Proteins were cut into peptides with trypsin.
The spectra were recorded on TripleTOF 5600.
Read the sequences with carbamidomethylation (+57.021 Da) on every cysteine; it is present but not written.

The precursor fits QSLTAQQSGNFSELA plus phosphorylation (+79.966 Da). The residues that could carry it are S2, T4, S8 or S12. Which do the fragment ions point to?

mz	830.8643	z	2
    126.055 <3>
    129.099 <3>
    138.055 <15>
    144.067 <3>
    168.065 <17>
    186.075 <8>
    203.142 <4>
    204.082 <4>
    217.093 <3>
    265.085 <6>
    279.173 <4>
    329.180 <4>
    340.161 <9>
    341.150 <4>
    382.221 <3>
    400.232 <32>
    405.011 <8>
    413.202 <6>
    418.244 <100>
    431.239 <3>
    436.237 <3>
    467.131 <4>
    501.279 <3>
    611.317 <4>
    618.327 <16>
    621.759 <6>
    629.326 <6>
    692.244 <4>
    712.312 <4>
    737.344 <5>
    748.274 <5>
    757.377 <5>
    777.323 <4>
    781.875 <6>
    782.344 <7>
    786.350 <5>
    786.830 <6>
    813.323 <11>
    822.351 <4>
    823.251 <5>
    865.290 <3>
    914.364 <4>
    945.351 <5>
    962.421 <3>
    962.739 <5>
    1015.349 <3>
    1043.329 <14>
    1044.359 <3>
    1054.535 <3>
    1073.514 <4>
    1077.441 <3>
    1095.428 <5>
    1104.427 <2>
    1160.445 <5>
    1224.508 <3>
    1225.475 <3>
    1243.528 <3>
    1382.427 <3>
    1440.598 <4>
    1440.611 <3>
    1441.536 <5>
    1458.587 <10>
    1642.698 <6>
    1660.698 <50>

S8 carries the modification: QSLTAQQS(+79.97)GNFSELA. Checked against b6 at 629.326, b7 at 757.377 and y10 at 1160.445: S8 fits, no fit for T4. Looking at y7 at 737.344 and b10 at 1095.428, the match is with S8, not with S12. Ion(s) b6 at 629.326, b7 at 757.377 and y10 at 1160.445: match for S8, no match for S2.

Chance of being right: 99%
Peak labels: 203.14 -> y2 | 737.34 -> y7 | 1160.45 -> y10 | 329.18 -> b3 | 629.33 -> b6 | 757.38 -> b7 | 1095.43 -> b10 | 1458.59 -> b13 | 413.20 -> b4-NH3 | 611.32 -> b6-H2O | 1077.44 -> b10-H2O | 1224.51 -> b11-H2O | 1225.48 -> b11-NH3 | 1440.60 -> b13-H2O | 1441.54 -> b13-NH3 | 781.88 -> precursor-H3PO4++ | 822.35 -> precursor-NH3++